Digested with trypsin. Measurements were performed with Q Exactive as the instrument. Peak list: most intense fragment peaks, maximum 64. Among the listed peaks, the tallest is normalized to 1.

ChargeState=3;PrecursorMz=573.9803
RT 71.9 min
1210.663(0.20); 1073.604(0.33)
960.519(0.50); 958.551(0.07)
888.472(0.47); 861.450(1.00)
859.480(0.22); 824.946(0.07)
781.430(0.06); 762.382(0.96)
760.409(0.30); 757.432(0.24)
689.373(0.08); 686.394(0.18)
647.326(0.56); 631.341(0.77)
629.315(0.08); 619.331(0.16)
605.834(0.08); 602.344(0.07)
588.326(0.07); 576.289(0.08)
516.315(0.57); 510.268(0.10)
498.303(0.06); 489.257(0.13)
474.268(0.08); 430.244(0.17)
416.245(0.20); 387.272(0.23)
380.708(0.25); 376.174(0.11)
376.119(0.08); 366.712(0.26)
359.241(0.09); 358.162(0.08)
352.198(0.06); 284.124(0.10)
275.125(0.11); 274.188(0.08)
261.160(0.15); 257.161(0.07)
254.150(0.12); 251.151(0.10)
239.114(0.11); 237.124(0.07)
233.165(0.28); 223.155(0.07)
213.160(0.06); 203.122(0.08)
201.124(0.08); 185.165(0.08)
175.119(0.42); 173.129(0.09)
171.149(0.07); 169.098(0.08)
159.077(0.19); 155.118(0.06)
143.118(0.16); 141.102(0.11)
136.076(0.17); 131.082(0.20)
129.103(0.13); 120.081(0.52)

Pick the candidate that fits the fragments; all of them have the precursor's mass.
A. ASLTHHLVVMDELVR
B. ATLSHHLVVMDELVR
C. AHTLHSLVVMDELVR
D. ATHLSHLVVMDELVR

Candidate A.

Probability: 99%
Labelled peaks: 861.450 = y7; 762.382 = y6; 631.341 = y5; 516.315 = y4; 647.326 = b6; 960.519 = y8; 175.119 = y1; 1073.604 = y9; 760.409 = b7; 380.708 = b7²⁺; 387.272 = y3; 859.480 = b8; 1210.663 = y10; 131.082 = a2; 159.077 = b2; 430.244 = b8²⁺; 619.331 = a6; 489.257 = int LTHH; 254.150 = b3-H2O; 275.125 = int HH; 239.114 = int TH; 376.174 = int THH; 251.151 = int HL; 510.268 = b5; 173.129 = int SL-CO; 376.119 = int MDE; 201.124 = int SL; 185.165 = int LV-CO; 358.162 = int DEL; 605.834 = y10²⁺; 274.188 = y2; 629.315 = b6-H2O; 958.551 = b9; 824.946 = y14²⁺; 257.161 = y2-NH3; 223.155 = int HL-CO; 213.160 = int LV; 781.430 = y13²⁺; 352.198 = int LTH; 498.303 = y4-H2O